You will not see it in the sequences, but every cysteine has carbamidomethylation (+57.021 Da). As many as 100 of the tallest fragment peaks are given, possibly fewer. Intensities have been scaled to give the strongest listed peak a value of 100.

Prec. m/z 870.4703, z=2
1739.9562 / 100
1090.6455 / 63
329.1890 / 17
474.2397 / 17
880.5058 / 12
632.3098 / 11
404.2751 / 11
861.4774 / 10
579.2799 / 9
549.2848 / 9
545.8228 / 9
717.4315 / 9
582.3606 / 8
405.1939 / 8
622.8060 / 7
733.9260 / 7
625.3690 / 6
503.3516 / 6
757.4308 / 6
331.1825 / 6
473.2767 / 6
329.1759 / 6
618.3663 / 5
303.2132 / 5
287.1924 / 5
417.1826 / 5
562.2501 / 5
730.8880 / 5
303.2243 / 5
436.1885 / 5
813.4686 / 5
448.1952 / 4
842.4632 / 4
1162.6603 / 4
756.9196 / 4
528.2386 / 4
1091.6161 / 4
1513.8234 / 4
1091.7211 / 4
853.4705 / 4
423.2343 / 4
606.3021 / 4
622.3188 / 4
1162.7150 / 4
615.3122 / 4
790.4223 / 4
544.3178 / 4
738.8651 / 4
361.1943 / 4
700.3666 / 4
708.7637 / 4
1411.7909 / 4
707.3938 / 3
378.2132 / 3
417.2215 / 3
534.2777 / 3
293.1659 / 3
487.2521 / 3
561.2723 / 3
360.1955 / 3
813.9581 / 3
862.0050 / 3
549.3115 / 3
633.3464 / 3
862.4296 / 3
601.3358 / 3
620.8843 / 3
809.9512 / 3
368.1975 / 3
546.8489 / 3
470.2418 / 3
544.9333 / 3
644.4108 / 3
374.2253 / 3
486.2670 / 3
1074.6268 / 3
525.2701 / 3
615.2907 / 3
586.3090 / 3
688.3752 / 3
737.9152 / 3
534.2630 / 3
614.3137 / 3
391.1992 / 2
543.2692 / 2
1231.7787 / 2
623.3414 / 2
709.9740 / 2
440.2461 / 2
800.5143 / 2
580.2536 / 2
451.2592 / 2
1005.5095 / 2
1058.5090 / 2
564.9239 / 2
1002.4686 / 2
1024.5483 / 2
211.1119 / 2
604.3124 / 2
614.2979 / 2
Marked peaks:
- 211.1119: b(2)-NH3
- 303.2132: y(2)
- 329.1759: b(3)
- 474.2397: b(4)-H2O
- 545.8228: y(9)(2+)
- 561.2723: b(5)-H2O
- 562.2501: b(5)-NH3
- 579.2799: b(5)
- 601.3358: y(5)-NH3
- 618.3663: y(5)
- 632.3098: b(6)-H2O
- 717.4315: y(6)
- 756.9196: y(13)(2+)
- 813.4686: y(14)(2+)
- 842.4632: b(8)-H2O
- 861.4774: parent-H2O(2+)
- 880.5058: y(7)
- 1005.5095: b(9)-H2O
- 1090.6455: y(9)
- 1411.7909: y(12)
- 1739.9562: parent
Candidate peptides:
1) NLTYSAPLYVDVTKR 0.99
Modified residues: none | Monoisotopic mass: 1738.9254 Da | Matched intensity: 48% | Bonds covered: 9 of 14 | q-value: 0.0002 | Precursor neutral mass: 1738.926 Da

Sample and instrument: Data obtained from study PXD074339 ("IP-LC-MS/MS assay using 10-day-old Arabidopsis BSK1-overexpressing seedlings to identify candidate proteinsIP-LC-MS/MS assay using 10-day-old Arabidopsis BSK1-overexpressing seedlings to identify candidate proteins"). Species: Arabidopsis thaliana. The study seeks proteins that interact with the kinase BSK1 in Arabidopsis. Experimental condition: material: seedlings; time: 10 days; extract: anti-GFP immunoprecipitation. The protein sample was treated with trypsin for digestion. The instrument was timsTOF Pro, and the fragmentation method was CID.